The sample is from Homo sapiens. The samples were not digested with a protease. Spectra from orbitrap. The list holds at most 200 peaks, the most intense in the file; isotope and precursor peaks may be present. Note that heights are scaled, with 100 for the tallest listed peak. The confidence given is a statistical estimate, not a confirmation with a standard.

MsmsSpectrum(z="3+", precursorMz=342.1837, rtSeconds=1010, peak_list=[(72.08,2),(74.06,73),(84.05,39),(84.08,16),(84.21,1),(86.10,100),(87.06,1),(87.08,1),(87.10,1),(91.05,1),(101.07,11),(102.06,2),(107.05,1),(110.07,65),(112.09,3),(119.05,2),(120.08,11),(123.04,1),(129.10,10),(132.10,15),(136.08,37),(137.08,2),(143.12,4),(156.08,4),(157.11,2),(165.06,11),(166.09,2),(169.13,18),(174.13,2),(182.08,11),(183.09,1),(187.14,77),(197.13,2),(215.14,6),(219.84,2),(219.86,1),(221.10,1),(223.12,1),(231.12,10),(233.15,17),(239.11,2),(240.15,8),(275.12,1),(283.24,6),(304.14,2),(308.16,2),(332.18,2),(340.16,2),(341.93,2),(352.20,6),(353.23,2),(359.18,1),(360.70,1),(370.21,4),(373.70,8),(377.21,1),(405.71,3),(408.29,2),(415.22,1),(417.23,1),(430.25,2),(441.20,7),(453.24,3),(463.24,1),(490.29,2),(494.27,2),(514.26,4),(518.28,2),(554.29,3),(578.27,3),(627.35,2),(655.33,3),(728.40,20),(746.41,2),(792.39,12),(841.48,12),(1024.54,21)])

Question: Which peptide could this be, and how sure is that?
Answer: TIM[+15.9949]RHHTL
P(correct): 99%

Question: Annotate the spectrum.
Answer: [(74.06, "a1"), (86.10, "imm(L/I)"), (87.10, "imm(L/I) iso1"), (110.07, "imm(H)"), (112.09, "imm(R-17)"), (132.10, "y1"), (187.14, "a2"), (197.13, "b2-18"), (215.14, "b2"), (221.10, "int. HT-18"), (233.15, "y2"), (239.11, "int. HT"), (275.12, "int. HH"), (352.20, "y3-18"), (370.21, "y3"), (373.70, "y6-64^2"), (405.71, "y6^2"), (417.23, "int. IM[+15.9949]R"), (441.20, "int. M[+15.9949]RH"), (453.24, "y7-18^2"), (518.28, "b4"), (554.29, "int. IM[+15.9949]RH"), (578.27, "int. M[+15.9949]RHH"), (627.35, "a5"), (655.33, "b5"), (728.40, "b6-64"), (746.41, "y6-64"), (792.39, "b6"), (1024.54, "p")]

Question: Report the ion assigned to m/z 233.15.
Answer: m/z 233.15 is identified as y2, representing the last 2 residues (TL), charge 1+.